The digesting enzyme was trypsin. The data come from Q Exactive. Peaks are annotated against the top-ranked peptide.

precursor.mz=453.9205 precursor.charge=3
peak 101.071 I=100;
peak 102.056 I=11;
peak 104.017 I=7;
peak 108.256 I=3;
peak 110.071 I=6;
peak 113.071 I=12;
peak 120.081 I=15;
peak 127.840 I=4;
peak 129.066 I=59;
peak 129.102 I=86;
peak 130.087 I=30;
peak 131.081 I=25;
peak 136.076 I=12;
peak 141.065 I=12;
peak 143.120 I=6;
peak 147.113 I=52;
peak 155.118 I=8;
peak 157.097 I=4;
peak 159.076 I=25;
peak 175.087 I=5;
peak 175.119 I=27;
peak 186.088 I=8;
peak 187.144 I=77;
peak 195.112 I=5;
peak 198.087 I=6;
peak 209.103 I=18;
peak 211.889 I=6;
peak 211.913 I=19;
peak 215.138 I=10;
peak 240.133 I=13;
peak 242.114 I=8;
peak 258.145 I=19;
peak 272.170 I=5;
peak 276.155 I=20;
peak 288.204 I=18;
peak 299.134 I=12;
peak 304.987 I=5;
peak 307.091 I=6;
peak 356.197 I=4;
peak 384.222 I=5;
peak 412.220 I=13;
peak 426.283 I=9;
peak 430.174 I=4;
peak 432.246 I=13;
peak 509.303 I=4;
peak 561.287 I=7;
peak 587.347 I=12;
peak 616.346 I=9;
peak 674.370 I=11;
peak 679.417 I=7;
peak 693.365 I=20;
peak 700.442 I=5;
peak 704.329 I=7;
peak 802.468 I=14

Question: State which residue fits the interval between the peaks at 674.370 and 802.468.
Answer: The spacing comes out at 128.098. That corresponds to lysine (K), residue mass 128.095.

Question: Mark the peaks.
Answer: 147.113 -> y1+ +K, 276.155 -> y2+ +E, 432.246 -> y4+ +GV, 561.287 -> y5+ +E, 674.370 -> y6+ +I, 802.468 -> y7+ +K, 616.346 -> y12++, 129.066 -> b2+ +GA, 186.088 -> b3+ +G, 129.102 -> y1-H2O+, 130.087 -> y1-NH3+, 258.145 -> y2-H2O+, 101.071 -> a2+, 102.056 -> imm(E)

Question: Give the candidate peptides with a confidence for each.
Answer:
#1 GAGTGTIKIEGVEK (99%)

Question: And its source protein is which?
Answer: UDP-N-acetylglucosamine 1-carboxyvinyltransferase 1 (murAA, P70965), residues 209 to 222.